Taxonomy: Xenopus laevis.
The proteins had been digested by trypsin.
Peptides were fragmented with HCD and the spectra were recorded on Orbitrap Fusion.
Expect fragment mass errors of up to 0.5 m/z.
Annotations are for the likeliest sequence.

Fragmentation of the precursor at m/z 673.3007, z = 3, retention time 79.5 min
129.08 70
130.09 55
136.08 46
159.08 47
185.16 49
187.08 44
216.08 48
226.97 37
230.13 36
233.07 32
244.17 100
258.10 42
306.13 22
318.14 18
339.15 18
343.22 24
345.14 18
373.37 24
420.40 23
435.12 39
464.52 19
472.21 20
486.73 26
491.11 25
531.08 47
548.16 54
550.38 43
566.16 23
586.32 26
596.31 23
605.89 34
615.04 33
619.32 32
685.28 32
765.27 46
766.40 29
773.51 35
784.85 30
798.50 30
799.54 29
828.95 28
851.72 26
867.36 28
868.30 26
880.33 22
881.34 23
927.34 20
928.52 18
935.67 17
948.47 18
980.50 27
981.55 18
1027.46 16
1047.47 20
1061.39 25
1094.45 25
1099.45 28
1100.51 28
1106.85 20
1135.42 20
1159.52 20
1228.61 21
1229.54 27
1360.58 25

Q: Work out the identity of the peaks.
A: [(306.13, "y2 +MR"), (435.12, "y3 +E"), (548.16, "y4 +L"), (685.28, "y5 +H"), (343.22, "y5^2"), (798.50, "y6 +L"), (927.34, "y7 +E"), (464.52, "y7^2"), (1099.45, "y9 +GD"), (550.38, "y9^2"), (1228.61, "y10 +E"), (615.04, "y10^2"), (773.51, "y12^2 +WM"), (244.17, "b2 +GW"), (345.14, "b3 +T"), (216.08, "a2"), (159.08, "imm(W)")]

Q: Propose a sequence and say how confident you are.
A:
1) GWTQWMEGDELHLEMR, 0.99

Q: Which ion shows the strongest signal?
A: The ion at m/z 244.17 is b2, corresponding to the first 2 residues (GW), charge 1+.

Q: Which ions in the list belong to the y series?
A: y2, y3, y4, y5, y6, y7, y9, y10 and y12.